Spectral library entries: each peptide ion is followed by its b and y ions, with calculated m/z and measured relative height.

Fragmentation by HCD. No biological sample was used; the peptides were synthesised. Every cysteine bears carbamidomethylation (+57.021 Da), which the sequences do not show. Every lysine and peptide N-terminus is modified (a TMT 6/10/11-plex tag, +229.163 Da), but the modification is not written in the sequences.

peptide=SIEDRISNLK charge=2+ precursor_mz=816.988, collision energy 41
480.314: 999 "y_6^2"
376.276: 779 "y_1"
674.356: 689 "b_4"
317.202: 420 "b_1"
690.435: 400 "y_4"
537.827: 340 "y_7^2"
559.329: 270 "b_3"
959.620: 260 "y_6"
803.519: 250 "y_5"
430.286: 220 "b_2"
489.360: 130 "y_2"
572.812: 120 "b_8^2"
830.457: 120 "b_5"
603.403: 110 "y_3"
658.890: 100 "y_9^2"
1257.700: 100 "b_9"
1144.616: 90 "b_8"

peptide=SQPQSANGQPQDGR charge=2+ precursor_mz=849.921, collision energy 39
232.140: 999 "y_2"
445.261: 689 "b_2"
317.202: 360 "b_1"
572.279: 310 "y_5"
757.359: 270 "y_7"
1254.582: 250 "y_12"
1127.564: 150 "b_9"
670.372: 130 "b_4"
828.441: 100 "b_6"
175.119: 90 "y_1"
871.402: 90 "y_8"
1029.471: 90 "y_10"
347.167: 80 "y_3"
999.506: 70 "b_8"
1157.529: 30 "y_11"

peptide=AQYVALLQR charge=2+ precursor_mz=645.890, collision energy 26
175.119: 999 "y_1"
301.207: 500 "b_1"
762.435: 500 "b_5"
875.519: 500 "b_6"

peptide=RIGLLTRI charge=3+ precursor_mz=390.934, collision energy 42
389.251: 999 "y_3"
502.335: 430 "y_4"
193.639: 280 "b_1^2"
672.440: 280 "y_6"
335.234: 250 "b_4^2"
278.692: 170 "b_3^2"
391.776: 110 "b_5^2"
442.300: 110 "b_6^2"
669.461: 100 "b_4"
386.271: 70 "b_1"
288.203: 60 "y_2"
615.419: 60 "y_5"
132.102: 50 "y_1"
785.524: 50 "y_7"
556.377: 30 "b_3"
782.545: 30 "b_5"

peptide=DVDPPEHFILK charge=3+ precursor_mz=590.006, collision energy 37
559.292: 999 "b_3"
489.360: 300 "y_2"
602.444: 260 "y_3"
376.276: 210 "y_1"
605.363: 210 "y_8^2"
749.512: 210 "y_4"
882.441: 150 "b_6"
345.197: 80 "b_1"
656.345: 80 "b_4"
444.266: 70 "b_2"
443.789: 60 "y_5^2"
510.253: 60 "b_7^2"
886.571: 40 "y_5"
556.837: 30 "y_7^2"
583.788: 20 "b_8^2"
1015.614: 20 "y_6"
1112.667: 10 "y_7"

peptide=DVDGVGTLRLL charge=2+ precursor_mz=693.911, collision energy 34
559.292: 999 "b_3"
828.530: 769 "y_8"
571.822: 609 "b_9^2"
345.197: 500 "b_1"
715.382: 200 "b_5"
1042.625: 160 "y_10"
616.314: 150 "b_4"
444.266: 130 "b_2"
628.364: 130 "b_10^2"
873.452: 130 "b_7"
772.404: 110 "b_6"
245.186: 100 "y_2"
943.557: 90 "y_9"
401.287: 40 "y_3"
514.371: 40 "y_4"
986.536: 40 "b_8"
132.102: 20 "y_1"
771.509: 20 "y_7"

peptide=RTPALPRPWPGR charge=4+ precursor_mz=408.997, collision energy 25
433.243: 999 "y_7^2"
341.220: 829 "b_7^3"
573.830: 809 "y_10^2"
329.193: 729 "y_3"
612.325: 599 "y_5"
525.304: 370 "y_9^2"
486.956: 360 "b_11^3"
489.785: 350 "y_8^2"
384.750: 330 "b_5^2"
244.163: 280 "b_2^2"
175.119: 230 "y_1"
435.598: 190 "b_9^3"
193.639: 180 "b_1^2"
306.666: 140 "y_5^2"
511.327: 120 "b_7^2"
382.889: 110 "y_10^3"
624.354: 90 "y_11^2"
328.208: 80 "b_4^2"
515.273: 70 "y_4"
165.100: 60 "y_3^2"
232.140: 50 "y_2"
416.572: 30 "y_11^3"
467.949: 30 "b_10^3"
768.493: 20 "b_5"

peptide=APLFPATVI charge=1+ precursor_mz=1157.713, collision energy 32
658.413: 999 "b_4"
511.344: 609 "b_3"
301.207: 549 "b_1"
500.308: 210 "y_5"
927.550: 150 "b_7"
826.502: 110 "b_6"
398.260: 100 "b_2"
857.513: 90 "y_8"
647.376: 80 "y_6"
1026.619: 70 "b_8"
755.465: 30 "b_5"
332.218: 10 "y_3"

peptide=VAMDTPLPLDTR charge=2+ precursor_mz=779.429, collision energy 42
276.167: 999 "y_2"
646.343: 300 "b_4"
329.239: 220 "b_1"
400.276: 190 "b_2"
175.119: 160 "y_1"
747.391: 130 "b_5"
912.515: 120 "y_8"
531.316: 60 "b_3"
601.330: 50 "y_5"
811.467: 50 "y_7"
957.528: 50 "b_7"
844.444: 30 "b_6"
391.194: 20 "y_3"
1229.620: 20 "y_11"
1027.542: 10 "y_9"

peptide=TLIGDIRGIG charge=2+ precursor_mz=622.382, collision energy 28
515.330: 999 "y_5"
729.434: 839 "b_5"
499.813: 110 "b_7^2"
584.866: 70 "b_9^2"
557.386: 60 "b_3"
331.218: 40 "b_1"
444.302: 40 "b_2"
687.378: 40 "y_7"
800.462: 30 "y_8"
913.547: 30 "y_9"
528.324: 20 "b_8^2"
842.518: 20 "b_6"

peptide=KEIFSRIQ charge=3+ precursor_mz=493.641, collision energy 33
358.739: 999 "b_2^2"
488.815: 615 "b_4^2"
415.281: 577 "b_3^2"
147.076: 500 "y_1"
532.331: 384 "b_5^2"
650.362: 346 "y_5"
294.218: 308 "b_1^2"
763.446: 269 "y_6"
260.160: 192 "y_2"
503.294: 154 "y_4"
610.382: 154 "b_6^2"
892.489: 154 "y_7"
666.924: 38 "b_7^2"